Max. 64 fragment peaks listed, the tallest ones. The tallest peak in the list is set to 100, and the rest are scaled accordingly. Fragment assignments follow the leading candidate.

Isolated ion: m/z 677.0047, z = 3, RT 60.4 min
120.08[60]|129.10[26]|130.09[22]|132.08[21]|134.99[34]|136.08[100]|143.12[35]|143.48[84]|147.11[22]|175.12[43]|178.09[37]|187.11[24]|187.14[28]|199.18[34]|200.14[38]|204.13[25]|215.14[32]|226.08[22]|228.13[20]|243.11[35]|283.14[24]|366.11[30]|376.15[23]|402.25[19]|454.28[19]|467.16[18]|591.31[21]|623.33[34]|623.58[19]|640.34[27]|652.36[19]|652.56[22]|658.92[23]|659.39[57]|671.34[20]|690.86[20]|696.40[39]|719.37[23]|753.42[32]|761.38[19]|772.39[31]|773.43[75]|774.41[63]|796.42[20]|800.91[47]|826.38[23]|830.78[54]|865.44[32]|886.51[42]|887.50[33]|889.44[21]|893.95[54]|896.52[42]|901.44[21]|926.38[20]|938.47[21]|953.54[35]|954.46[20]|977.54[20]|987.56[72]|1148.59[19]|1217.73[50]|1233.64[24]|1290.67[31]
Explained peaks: {"120.08": "immonium F", "129.10": "y1-18", "130.09": "y1-17", "136.08": "immonium Y", "147.11": "y1", "187.11": "y2-17", "204.13": "y2", "226.08": "b2-17", "243.11": "b2", "454.28": "y4", "640.34": "y5", "719.37": "y12(2+)", "753.42": "y6", "800.91": "y13(2+)", "826.38": "b7", "893.95": "y15(2+)", "953.54": "y8", "1290.67": "y11"}
Best match: NQSVYFSSYSLLE[Carbamidomethyl]LHGK (75%); NQSVYFSSYSLLELH[Carbamidomethyl]GK (10%)
From protein: Zinc finger protein sdc-3 (sdc-3, P34706)
Residues: 2087-2103
Organism: Caenorhabditis elegans

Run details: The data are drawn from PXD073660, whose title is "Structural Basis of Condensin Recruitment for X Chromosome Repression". The sample was obtained from Caenorhabditis elegans. Sample conditions: treatment: BS3 cross-linking; dose: 0.5 mM BS3; extract: in-gel trypsin digest of cross-linked bands. The peptides result from digestion with trypsin. The measurements were made on Orbitrap Ascend.